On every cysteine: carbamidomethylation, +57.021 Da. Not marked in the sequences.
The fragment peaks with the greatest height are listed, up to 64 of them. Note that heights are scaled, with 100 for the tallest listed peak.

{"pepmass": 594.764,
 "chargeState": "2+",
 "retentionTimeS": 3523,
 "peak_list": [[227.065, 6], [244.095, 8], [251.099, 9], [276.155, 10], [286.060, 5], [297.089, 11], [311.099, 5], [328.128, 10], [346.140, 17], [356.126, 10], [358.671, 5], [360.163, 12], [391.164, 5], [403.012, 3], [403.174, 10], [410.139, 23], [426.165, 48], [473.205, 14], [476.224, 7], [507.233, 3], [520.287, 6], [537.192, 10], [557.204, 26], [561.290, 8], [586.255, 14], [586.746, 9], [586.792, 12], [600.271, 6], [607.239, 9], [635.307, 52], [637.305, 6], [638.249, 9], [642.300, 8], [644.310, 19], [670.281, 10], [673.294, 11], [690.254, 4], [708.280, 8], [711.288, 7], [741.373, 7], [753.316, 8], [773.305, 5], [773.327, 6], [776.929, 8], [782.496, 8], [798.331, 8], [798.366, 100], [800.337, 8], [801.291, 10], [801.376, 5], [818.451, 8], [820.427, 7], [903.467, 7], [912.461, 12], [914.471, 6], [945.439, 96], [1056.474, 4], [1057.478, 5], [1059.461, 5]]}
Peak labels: 227.065: b2-17 | 244.095: b2 | 276.155: y2 | 391.164: b3 | 410.139: int(YDM) | 426.165: int(FYD) | 520.287: y4 | 537.192: b4-17 | 557.204: int(FYDM) | 586.255: prec-17^2+ | 635.307: y5 | 798.366: y6 | 945.439: y7 | 1056.474: y8-17 | 1057.478: y8-17 isotope
First choice: DQFYDMIEK (0.99)
Modifications: none
Molecular formula: C53H77N11O18S
Calculated monoisotopic mass: 1187.5169 Da
Cleavages seen: 5 of 8
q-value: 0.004
Measured neutral mass: 1187.513 Da

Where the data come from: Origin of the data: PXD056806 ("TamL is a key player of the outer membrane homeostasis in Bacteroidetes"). Sample species: Flavobacterium johnsoniae. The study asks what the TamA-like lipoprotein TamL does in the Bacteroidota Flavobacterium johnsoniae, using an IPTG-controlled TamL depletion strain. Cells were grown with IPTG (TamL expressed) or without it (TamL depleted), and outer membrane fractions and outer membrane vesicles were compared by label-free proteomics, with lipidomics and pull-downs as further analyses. Sample conditions: medium: CYE medium. The protein sample was treated with trypsin for digestion. Mass spectrometer used: timsTOF Pro.